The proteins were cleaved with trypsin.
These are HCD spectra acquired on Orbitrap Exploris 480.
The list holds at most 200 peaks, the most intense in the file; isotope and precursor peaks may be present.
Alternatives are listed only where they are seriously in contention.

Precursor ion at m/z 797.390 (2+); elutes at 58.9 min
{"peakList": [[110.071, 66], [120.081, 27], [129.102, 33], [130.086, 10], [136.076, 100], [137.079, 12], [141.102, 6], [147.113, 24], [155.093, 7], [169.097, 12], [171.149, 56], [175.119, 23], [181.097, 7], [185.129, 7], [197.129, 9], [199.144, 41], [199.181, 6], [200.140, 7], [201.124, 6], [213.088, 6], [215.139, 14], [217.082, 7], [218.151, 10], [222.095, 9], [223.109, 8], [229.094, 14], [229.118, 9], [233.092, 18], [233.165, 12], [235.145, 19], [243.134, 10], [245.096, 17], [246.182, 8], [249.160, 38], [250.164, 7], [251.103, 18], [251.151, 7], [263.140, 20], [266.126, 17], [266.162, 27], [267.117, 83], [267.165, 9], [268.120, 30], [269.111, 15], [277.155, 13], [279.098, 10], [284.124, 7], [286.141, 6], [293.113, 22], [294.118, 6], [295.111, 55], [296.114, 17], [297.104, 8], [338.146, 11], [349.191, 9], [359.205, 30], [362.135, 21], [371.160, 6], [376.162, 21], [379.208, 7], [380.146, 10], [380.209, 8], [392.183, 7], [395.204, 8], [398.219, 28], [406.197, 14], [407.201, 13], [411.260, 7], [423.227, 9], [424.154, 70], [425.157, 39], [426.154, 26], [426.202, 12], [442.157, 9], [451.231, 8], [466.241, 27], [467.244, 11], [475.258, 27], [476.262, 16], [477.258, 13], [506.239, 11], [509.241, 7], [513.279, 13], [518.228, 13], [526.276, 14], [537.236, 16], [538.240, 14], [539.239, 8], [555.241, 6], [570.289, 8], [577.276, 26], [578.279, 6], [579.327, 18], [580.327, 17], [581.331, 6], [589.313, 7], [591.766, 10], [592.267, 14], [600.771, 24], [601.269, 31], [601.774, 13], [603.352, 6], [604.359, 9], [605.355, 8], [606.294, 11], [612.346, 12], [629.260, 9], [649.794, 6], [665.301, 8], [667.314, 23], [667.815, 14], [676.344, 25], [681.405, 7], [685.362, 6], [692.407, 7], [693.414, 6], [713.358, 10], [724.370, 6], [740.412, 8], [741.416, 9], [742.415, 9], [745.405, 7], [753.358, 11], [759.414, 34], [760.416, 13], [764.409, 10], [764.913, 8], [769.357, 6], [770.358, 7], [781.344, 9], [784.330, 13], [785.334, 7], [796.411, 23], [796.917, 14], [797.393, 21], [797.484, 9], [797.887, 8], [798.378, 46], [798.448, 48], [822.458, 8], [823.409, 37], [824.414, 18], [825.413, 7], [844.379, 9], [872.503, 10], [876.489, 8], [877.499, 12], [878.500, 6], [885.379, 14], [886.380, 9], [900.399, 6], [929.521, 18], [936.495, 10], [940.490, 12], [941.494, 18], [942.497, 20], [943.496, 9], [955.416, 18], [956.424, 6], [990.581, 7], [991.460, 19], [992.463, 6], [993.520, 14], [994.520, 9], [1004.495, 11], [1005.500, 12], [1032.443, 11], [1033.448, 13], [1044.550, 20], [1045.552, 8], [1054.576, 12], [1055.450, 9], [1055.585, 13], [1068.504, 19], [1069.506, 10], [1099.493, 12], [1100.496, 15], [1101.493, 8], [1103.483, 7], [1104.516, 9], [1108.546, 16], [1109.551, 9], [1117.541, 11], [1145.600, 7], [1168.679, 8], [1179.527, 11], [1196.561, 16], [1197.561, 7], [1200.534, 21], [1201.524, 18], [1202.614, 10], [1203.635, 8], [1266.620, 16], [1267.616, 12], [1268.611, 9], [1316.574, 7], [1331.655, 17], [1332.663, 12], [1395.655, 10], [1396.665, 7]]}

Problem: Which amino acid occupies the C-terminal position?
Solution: K = lysine.

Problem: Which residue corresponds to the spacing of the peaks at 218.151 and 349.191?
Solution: The gap amounts to 131.040; the matching residue is methionine (M) at residue mass 131.040.

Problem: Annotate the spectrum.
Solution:
110.071 → Imm-H
823.409 → b7-H2O+
129.102 → y1-H2O+
398.219 → b3+
120.081 → Imm-F
147.113 → y1+
667.314 → y11++
797.393 → parent++
1068.504 → y9+
955.416 → y8+
824.414 → b7-H2O+ 13C
1196.561 → y10+
1100.496 → b9-NH3+
667.815 → y11++ 13C
526.276 → b4+
233.165 → a2+
606.294 → y5+
1117.541 → b9+
753.358 → y6+
1179.527 → y10-NH3+
130.086 → y1-NH3+
218.151 → y2+
1069.506 → y9+ 13C
349.191 → y3+
380.209 → b3-H2O+
1101.493 → b9-NH3+ 13C
1197.561 → y10+ 13C
825.413 → b7-H2O+ 13C2
200.140 → y2-H2O+
956.424 → y8+ 13C
201.124 → y2-NH3+

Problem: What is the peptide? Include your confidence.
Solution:
* FIHQLSDFEQMAK: 99%

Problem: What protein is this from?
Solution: Stage 0 sporulation protein A homolog (GQ588_13725, A0A857DLD9), residues 481 to 493.

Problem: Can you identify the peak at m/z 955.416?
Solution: The peak at m/z 955.416 belongs to y8+, i.e. the last 8 residues (SDFEQMAK), charge 1+.